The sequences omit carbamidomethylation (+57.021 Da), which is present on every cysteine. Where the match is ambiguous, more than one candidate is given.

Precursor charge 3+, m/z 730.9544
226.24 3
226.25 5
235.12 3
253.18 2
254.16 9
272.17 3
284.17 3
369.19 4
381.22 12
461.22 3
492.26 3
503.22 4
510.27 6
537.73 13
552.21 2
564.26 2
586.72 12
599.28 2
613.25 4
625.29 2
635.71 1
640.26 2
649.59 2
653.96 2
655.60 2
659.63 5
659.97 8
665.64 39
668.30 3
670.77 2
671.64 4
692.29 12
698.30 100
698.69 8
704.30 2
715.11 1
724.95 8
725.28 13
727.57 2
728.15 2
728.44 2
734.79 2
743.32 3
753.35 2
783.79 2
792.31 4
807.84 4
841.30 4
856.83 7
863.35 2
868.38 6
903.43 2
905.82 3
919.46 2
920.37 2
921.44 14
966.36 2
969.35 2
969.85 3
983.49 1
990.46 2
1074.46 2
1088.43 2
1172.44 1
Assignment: RPDTES[Phospho]AEHS[Phospho]PAQDEPHK
Confidence: 0.95
Chemical formula: C83H129N27O39P2
Calculated monoisotopic mass: 2189.8416 Da
Precursor error: -0.1 ppm
Bond coverage: 11 of 17
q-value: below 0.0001
Observed mass: 2189.841 Da
Residues the ladder does not order: R1-P2, T4-E5, S6-E8, P11-A12, H17-K18
Peak annotations: PH internal 235.12; b2 254.16; y2 284.17; b3 369.19; y3 381.22; y8²⁺ 461.22; y4-H2O 492.26; b9-H3PO4²⁺ 503.22; y4 510.27; b9²⁺ 552.21; y10-H3PO4²⁺ 564.26; b10-H3PO4²⁺ 586.72; b5 599.28; y10²⁺ 613.25; y5 625.29; b10²⁺ 635.71; b6-H3PO4 668.30; b12-H3PO4²⁺ 670.77; p-H3PO4³⁺ 698.30; p-H2O³⁺ 724.95; p-NH3³⁺ 725.28; b13-H3PO4²⁺ 734.79; y6 753.35; b13²⁺ 783.79; b14-H3PO4²⁺ 792.31; b14²⁺ 841.30; b15-H3PO4²⁺ 856.83; b8-H3PO4 868.38; y8-H2O 903.43; b15²⁺ 905.82; y16-H3PO4²⁺ 920.37; y8 921.44; b8 966.36; y16²⁺ 969.35; y16²⁺ M+1 969.85; y9-H3PO4 990.46; y9 1088.43; b10-H3PO4 1172.44

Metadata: The sample was sourced from Arabidopsis thaliana. Phosphopeptides enriched by HAMMOC (hydroxy acid-modified metal oxide chromatography); label-free quantification by data-dependent acquisition on a Q Exactive. The sample: strain: Col-0; genotype: wild type; material: shoot; treatment: abscisic acid (ABA); dose: 50 µM; time: 90 min; extract: phosphopeptide enrichment (HAMMOC). The proteins underwent trypsin digestion. Instrument and fragmentation method: Q Exactive, HCD.